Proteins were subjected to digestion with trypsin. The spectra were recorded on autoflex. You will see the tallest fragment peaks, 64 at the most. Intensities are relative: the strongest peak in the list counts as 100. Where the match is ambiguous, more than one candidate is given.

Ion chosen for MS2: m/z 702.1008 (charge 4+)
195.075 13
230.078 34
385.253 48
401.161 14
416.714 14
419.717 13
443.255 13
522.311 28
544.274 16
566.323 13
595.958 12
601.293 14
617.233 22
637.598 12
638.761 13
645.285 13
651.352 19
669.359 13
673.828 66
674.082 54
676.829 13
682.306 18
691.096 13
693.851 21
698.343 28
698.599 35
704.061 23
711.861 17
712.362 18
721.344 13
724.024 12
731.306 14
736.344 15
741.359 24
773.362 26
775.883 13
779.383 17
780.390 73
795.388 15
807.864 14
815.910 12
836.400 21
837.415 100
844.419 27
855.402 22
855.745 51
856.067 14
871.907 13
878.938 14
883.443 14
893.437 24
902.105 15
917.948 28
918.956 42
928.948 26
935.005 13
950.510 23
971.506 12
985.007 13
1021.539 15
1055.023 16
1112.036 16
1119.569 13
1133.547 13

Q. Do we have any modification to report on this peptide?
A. Yes. Modification entry: carbamidomethylation on C7 and carbamidomethylation on C12.

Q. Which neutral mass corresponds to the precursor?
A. Take the m/z, subtract 1.00728, multiply what remains by 4, and you get 2804.374 Da.

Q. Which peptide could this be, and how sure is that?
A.
1. IKDNINC[Carbamidomethyl]LFQHC[Carbamidomethyl]IQALGEEHPIR [very high]

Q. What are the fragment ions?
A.
y3	385.253
y4	522.311
b5-H2O	566.323
y5	651.352
y22++++	673.828
y22++++ M+1	674.082
y12++	711.861
y12++ M+1	712.362
y18+++	741.359
y6	780.390
y7	837.415
y14++	844.419
y21+++	855.402
y21+++ M+1	855.745
y15++	917.948
y8	950.510
b8	971.506
b16++	985.007
y9	1021.539
b19-H2O++	1133.547